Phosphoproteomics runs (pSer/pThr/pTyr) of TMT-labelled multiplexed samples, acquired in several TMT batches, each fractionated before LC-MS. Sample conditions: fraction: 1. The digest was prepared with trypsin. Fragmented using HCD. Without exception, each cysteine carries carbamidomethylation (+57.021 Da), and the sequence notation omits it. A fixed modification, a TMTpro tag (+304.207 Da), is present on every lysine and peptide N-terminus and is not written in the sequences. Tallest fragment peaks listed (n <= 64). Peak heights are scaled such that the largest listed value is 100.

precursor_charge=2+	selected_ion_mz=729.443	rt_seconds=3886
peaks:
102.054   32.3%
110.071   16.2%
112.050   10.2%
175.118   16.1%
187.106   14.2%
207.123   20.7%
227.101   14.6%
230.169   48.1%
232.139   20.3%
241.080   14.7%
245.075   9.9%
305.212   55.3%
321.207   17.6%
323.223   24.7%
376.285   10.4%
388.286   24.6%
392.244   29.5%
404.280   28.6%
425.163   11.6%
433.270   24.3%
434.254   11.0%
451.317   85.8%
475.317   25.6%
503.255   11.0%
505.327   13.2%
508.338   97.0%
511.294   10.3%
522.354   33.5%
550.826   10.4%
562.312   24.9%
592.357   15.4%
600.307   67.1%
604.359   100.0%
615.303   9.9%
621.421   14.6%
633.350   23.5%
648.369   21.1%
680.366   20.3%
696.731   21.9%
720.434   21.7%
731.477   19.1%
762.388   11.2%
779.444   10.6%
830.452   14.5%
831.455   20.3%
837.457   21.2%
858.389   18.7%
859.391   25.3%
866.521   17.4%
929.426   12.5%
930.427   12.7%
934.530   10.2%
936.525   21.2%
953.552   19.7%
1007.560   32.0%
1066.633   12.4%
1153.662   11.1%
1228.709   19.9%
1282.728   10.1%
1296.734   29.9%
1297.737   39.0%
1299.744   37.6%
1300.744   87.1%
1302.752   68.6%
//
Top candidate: SLSSGTVAK - very strong
Mods: only the fixed ones; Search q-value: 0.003
Labelled peaks: {"y1": 451.317, "whole tag": 305.212, "y2": 522.354, "b8": 1007.560, "b1": 392.244, "precursor-H2O(2+)": 720.434, "b6": 837.457, "b7": 936.525, "y7": 953.552, "y6": 866.521, "b3": 592.357, "y3": 621.421, "b2": 505.327, "y8": 1066.633}